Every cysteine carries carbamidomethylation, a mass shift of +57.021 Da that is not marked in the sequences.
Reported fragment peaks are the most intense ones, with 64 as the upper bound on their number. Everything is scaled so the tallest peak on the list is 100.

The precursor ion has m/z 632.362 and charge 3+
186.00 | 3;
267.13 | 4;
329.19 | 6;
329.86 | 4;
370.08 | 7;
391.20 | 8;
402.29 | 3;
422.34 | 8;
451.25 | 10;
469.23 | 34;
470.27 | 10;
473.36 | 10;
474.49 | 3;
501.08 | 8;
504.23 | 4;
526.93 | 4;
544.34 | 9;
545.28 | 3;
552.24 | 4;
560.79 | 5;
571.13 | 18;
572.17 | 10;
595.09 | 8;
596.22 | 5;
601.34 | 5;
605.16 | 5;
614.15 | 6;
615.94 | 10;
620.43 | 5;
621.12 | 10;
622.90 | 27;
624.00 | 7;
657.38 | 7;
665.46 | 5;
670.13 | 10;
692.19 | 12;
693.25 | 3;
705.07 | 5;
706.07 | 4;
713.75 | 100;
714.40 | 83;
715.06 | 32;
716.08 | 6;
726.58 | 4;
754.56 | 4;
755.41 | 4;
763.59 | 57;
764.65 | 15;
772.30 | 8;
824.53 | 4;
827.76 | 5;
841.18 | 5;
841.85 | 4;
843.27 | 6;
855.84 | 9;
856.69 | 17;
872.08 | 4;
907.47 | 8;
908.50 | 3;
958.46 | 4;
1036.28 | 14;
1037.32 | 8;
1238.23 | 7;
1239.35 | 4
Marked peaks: {"y6++": 329.19, "b4": 370.08, "y3": 402.29, "y8++": 422.34, "b5-H2O": 451.25, "b5 or b10++": 469.23, "y4": 473.36, "y4 isotope": 474.49, "b11++": 526.93, "y5": 544.34, "y5 isotope": 545.28, "y17+++": 571.13, "y12++": 615.94, "y6": 657.38, "y14++": 713.75, "y15++": 763.59, "y7": 772.30, "y17++": 855.84, "y9": 958.46}
Peptide matches:
1) LAGKVPVSGQDADLAAVKR - secure
PTMs: none
Chemical formula: C82H143N25O26
Theoretical neutral mass: 1894.0636 Da
Share of listed intensity explained: 43%
Cleavages seen: 11 of 18
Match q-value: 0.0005
Neutral mass: 1894.064 Da
Order not shown by the fragments: L1-A2, G3-K4, P6-V7, S8-Q10, V17-R19

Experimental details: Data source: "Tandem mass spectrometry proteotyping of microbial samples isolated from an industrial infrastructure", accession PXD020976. Microbial isolates from water of two industrial radionuclide storage pools were cultured and identified by tandem mass spectrometry proteotyping (phylopeptidomics). Each isolate proteome was analysed to determine its taxonomy, with no experimental comparison between conditions. Cleavage enzyme: trypsin. The instrument used was LTQ Orbitrap. MS2 resolution: low (0.5 m/z tolerance).